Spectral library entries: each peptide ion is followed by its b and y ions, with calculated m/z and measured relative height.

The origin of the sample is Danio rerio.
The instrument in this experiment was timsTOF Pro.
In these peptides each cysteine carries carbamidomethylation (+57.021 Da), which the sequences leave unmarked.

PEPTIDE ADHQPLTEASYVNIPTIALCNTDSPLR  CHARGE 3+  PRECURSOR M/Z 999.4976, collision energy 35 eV
* 472.288 = 100 = y4
* 713.833 = 86 = b13++
* 963.453 = 80 = b9
* 385.256 = 76 = y3
* 818.902 = 64 = b15++
* 607.278 = 63 = b11++
* 770.376 = 58 = b14++
* 656.812 = 47 = b12++
* 729.375 = 39 = y13++
* 962.436 = 17 = y8
* 481.722 = 15 = y8++
* 802.405 = 15 = y7
* 1539.744 = 15 = b14

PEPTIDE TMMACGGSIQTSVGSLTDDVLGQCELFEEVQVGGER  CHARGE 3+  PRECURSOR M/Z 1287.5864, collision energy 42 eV
* 418.204 = 100 = y4
* 517.273 = 61 = y5
* 744.400 = 47 = y7
* 645.331 = 45 = y6
* 776.359 = 43 = y13++
* 868.899 = 43 = y15++
* 873.442 = 39 = y8
* 1032.489 = 39 = y18++
* 435.173 = 32 = b4
* 652.225 = 32 = b6
* 304.162 = 31 = y2
* 1468.623 = 30 = b15
* 1197.068 = 28 = y21++
* 1240.584 = 27 = y22++
* 974.975 = 25 = y17++
* 1002.485 = 24 = y9
* 1318.629 = 24 = y24++
* 1090.002 = 23 = y19++
* 1269.095 = 22 = y23++
* 1140.526 = 20 = y20++
* 364.136 = 16 = b3
* 1149.553 = 16 = y10
* 631.822 = 16 = y11++
* 1037.421 = 16 = b10
* 1138.469 = 16 = b11
* 1225.501 = 16 = b12
* 1362.145 = 16 = y25++
* 361.183 = 14 = y3
* 840.388 = 14 = y14++
* 1324.569 = 14 = b13
* 595.204 = 10 = b5
* 709.247 = 7 = b7
* 925.441 = 7 = y16++
* 1476.698 = 7 = y27++
* 796.279 = 6 = b8
* 909.363 = 6 = b9

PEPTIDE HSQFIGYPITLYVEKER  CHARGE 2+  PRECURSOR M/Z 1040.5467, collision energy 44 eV
* 500.225 = 100 = b4
* 1043.531 = 64 = b9
* 432.257 = 49 = y3
* 613.309 = 47 = b5
* 660.367 = 44 = y5
* 1037.563 = 39 = y8
* 936.515 = 35 = y7
* 823.431 = 33 = y6
* 670.331 = 30 = b6
* 353.157 = 28 = b3
* 833.394 = 25 = b7
* 1467.784 = 25 = y12
* 1247.699 = 23 = y10
* 225.098 = 14 = b2
* 561.299 = 11 = y4

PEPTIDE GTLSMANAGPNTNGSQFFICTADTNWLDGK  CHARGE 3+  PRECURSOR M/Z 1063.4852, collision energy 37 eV
* 640.782 = 100 = y11++
* 746.350 = 63 = b8
* 732.367 = 44 = y6
* 948.442 = 44 = y8
* 803.372 = 42 = b9
* 1257.571 = 42 = y23++
* 432.245 = 41 = y4
* 1019.479 = 40 = y9
* 675.313 = 39 = b7
* 1037.470 = 37 = y18++
* 560.767 = 36 = y10++
* 833.415 = 34 = y7
* 1314.593 = 31 = y24++
* 770.859 = 30 = y13++
* 1222.053 = 29 = y22++
* 204.134 = 28 = y2
* 951.938 = 25 = y16++
* 980.449 = 25 = y17++
* 359.193 = 24 = b4
* 319.161 = 23 = y3
* 490.233 = 23 = b5
* 561.270 = 23 = b6
* 844.393 = 23 = y14++
* 1229.558 = 22 = b13
* 697.324 = 21 = y12++
* 1193.542 = 21 = y21++
* 1280.558 = 18 = y11
* 1115.515 = 15 = b12
* 900.424 = 14 = b10
* 1120.527 = 11 = y10
* 618.325 = 10 = y5
* 1393.642 = 8 = y12
* 1014.467 = 7 = b11

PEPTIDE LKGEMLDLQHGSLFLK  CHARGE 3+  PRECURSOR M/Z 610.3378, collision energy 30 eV
* 579.319 = 100 = y10++
* 701.382 = 91 = y12++
* 407.265 = 76 = y3
* 672.375 = 74 = b6
* 1028.544 = 45 = b9
* 794.414 = 40 = y14++
* 664.403 = 38 = y6
* 559.291 = 36 = b5
* 801.462 = 34 = y7
* 765.903 = 24 = y13++
* 787.402 = 17 = b7
* 858.461 = 17 = y15++

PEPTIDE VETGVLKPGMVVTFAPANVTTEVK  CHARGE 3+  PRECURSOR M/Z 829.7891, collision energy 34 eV
* 479.764 = 100 = y9++
* 556.313 = 27 = b11++
* 330.166 = 23 = b3
* 729.905 = 21 = b14++
* 387.187 = 21 = b4
* 599.340 = 16 = b6
* 506.778 = 15 = b10++
* 515.282 = 15 = y10++
* 588.817 = 15 = y11++
* 832.440 = 14 = y16++
* 945.014 = 14 = y18++
* 1130.125 = 13 = y22++
* 676.388 = 13 = y6
* 246.181 = 12 = y2
* 656.371 = 12 = b13++
* 1194.646 = 12 = y23++
* 605.847 = 11 = b12++
* 906.490 = 11 = b18++
* 958.520 = 11 = y9
* 727.435 = 11 = b7
* 1029.557 = 11 = y10
* 790.430 = 10 = y7
* 765.423 = 10 = b15++
* 1001.556 = 10 = y19++
* 688.875 = 10 = y13++
* 861.468 = 9 = y8
* 1529.840 = 9 = b15
* 880.966 = 8 = y17++
* 639.340 = 7 = y12++
* 1376.742 = 7 = y13
* 476.271 = 7 = y4
* 1311.734 = 7 = b13
* 1458.802 = 7 = b14
* 1176.626 = 7 = y11
* 577.319 = 6 = y5
* 229.118 = 6 = b2
* 1012.550 = 6 = b10
* 486.256 = 6 = b5
* 1051.090 = 6 = y20++
* 1079.601 = 5 = y21++
* 881.509 = 5 = b9
* 849.468 = 2 = b17++
* 1111.618 = 2 = b11
* 1171.127 = 2 = b23++
* 375.224 = 2 = y3
* 1210.686 = 2 = b12
* 1277.674 = 2 = y12

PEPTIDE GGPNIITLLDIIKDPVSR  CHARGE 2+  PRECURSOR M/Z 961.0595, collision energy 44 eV
* 552.314 = 100 = b6
* 1155.673 = 98 = y10
* 766.446 = 92 = b8
* 927.562 = 79 = y8
* 1042.589 = 48 = y9
* 653.362 = 42 = b7
* 458.272 = 40 = y4
* 573.299 = 23 = y5
* 439.230 = 21 = b5
* 879.530 = 21 = b9
* 701.394 = 19 = y6
* 1369.805 = 19 = y12

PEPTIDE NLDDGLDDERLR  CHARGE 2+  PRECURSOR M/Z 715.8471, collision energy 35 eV
* 573.347 = 100 = y4
* 458.188 = 89 = b4
* 628.294 = 70 = b6
* 444.304 = 56 = y3
* 343.161 = 55 = b3
* 288.203 = 45 = y2
* 688.374 = 41 = y5
* 858.348 = 41 = b8
* 1088.533 = 41 = y9
* 1203.560 = 34 = y10
* 916.485 = 32 = y7
* 228.134 = 31 = b2
* 515.210 = 29 = b5
* 973.506 = 29 = y8
* 987.390 = 22 = b9
* 803.401 = 16 = y6
* 1143.491 = 14 = b10
* 1256.575 = 14 = b11
* 743.321 = 11 = b7

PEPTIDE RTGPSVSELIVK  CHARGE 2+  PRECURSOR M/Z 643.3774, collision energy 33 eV
* 1040.573 = 100 = b10
* 1139.642 = 84 = b11
* 598.331 = 65 = b6
* 787.492 = 56 = y7
* 499.262 = 47 = b5
* 685.363 = 30 = b7
* 927.489 = 26 = b9
* 246.181 = 23 = y2
* 472.349 = 23 = y4
* 814.405 = 21 = b8

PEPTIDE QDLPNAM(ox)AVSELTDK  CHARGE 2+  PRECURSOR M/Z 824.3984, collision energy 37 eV
* 363.187 = 100 = y3
* 605.314 = 88 = y5
* 357.177 = 83 = b3
* 262.140 = 79 = y2
* 244.093 = 75 = b2
* 692.346 = 67 = y6
* 791.415 = 58 = y7
* 639.310 = 50 = b6
* 862.452 = 48 = y8
* 1080.524 = 44 = y10
* 1043.483 = 42 = b10
* 476.271 = 23 = y4

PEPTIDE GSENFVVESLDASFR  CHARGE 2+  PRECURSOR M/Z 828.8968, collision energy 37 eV
* 595.283 = 100 = y5
* 1383.690 = 90 = y12
* 924.442 = 73 = y8
* 388.146 = 72 = b4
* 409.219 = 68 = y3
* 733.352 = 66 = b7
* 795.400 = 56 = y7
* 634.283 = 46 = b6
* 535.215 = 44 = b5
* 862.394 = 44 = b8
* 322.187 = 37 = y2
* 1122.579 = 35 = y10
* 480.257 = 28 = y4
* 708.367 = 23 = y6
* 1177.537 = 23 = b11
* 1248.574 = 23 = b12
* 1023.511 = 15 = y9

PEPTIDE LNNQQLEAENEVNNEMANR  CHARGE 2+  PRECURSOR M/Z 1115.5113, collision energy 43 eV
* 1190.522 = 100 = y10
* 360.199 = 94 = y3
* 491.239 = 92 = y4
* 598.294 = 68 = b5
* 620.282 = 64 = y5
* 848.368 = 64 = y7
* 1154.544 = 60 = b10
* 711.378 = 55 = b6
* 840.421 = 55 = b7
* 470.236 = 49 = b4
* 734.325 = 49 = y6
* 947.436 = 49 = y8
* 289.162 = 47 = y2
* 911.458 = 21 = b8